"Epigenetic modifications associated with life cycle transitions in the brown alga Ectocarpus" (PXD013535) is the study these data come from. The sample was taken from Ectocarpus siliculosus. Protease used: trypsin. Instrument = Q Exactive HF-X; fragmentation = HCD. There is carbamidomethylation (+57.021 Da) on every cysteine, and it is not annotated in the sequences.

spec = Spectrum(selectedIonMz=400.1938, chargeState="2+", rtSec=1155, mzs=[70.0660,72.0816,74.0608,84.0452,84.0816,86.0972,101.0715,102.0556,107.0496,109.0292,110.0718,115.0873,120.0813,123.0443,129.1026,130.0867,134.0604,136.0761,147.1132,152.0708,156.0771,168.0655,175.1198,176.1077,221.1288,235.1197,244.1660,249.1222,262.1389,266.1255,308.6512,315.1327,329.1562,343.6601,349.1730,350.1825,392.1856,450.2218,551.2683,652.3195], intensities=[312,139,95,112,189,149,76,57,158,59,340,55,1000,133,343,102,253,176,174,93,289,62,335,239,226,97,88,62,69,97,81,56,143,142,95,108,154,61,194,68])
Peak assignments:
- 74.0608: imm. T
- 84.0816: imm. K-NH3
- 120.0813: imm. F
- 129.1026: y1-H2O
- 130.0867: y1-NH3
- 147.1132: y1
- 221.1288: a2
- 249.1222: b2
- 262.1389: y2
- 349.1730: y3
- 450.2218: y4
- 551.2683: y5
- 652.3195: y6
Peptide: FTTTSDK
Probability correct: 0.99
Alternative assignments: none in contention
Formula: C34H54N8O14; Calculated monoisotopic mass: 798.3759 Da; Explained intensity: 40%; Cleavages seen: 6 of 6; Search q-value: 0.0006; Stretches of unproven order: none